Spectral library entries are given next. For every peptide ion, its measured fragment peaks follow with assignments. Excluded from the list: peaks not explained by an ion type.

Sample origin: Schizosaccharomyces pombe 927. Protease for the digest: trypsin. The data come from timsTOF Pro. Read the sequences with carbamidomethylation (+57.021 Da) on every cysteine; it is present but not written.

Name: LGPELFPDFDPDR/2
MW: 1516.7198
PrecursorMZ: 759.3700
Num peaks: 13
369.212 8 a(4)
387.198 31 y(3)
397.215 7 b(4)
487.256 6 int PELF
502.230 6 y(4)
510.290 7 b(5)
629.363 10 a(6)
649.297 10 y(5)
657.356 23 b(6)
674.313 22 y(11)^2
861.375 100 y(7)
1008.450 23 y(8)
1404.636 20 y(12)
Match confidence: almost certain